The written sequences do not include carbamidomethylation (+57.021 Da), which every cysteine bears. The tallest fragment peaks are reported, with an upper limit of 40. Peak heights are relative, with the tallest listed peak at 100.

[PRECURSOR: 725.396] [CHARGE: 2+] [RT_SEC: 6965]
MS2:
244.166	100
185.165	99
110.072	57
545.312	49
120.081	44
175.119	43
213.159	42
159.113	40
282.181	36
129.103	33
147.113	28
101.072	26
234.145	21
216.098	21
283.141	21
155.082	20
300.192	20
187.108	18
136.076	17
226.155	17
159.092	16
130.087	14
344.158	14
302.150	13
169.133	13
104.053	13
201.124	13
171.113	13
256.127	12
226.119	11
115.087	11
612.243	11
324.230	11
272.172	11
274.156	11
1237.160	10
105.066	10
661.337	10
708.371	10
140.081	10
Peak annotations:
147.113	y1
244.166	y2
545.312	y5
708.371	y6
213.159	b2
300.192	b3
129.103	y1-H2O
130.087	y1-NH3
226.155	y2-H2O
282.181	b3-H2O
185.165	a2
155.082	int. PG
159.113	int. SV-CO
187.108	int. SV
201.124	int. IS
216.098	int. SQ
302.150	int. PGF
344.158	int. SQQ
101.072	imm(Q)
120.081	imm(F)
136.076	imm(Y)
Top hit: VISVSQQYPGFPK, probability 0.99
Mods: none
Chemical formula: C68H104N16O19
Matched intensity: 68%
Bonds covered: 6 of 12
Source protein: FAS1 domain-containing protein (CHLRE_09g394200v5, A0A2K3DDA0)
Taxon: Chlamydomonas reinhardtii
Precursor neutral mass: 1448.777 Da
Termini: one end was not made by the enzyme

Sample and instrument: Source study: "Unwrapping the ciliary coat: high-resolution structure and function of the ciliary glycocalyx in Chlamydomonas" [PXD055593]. The sample was taken from Chlamydomonas reinhardtii. The study characterises the ciliary glycocalyx of Chlamydomonas reinhardtii, whose main component is the mucin-like glycoprotein FMG1B, using cryo-EM, cryo-ET and proteomics, and compares wild type with fmg1b and fmg1a-fmg1b mutants. The runs deposited here are in-source CID LC-MS/MS analyses of isolated cilia from the wild-type strain, used to identify N-glycosites of FMG1B. Enzyme: trypsin. Instrument: Q Exactive HF (fragmentation by HCD).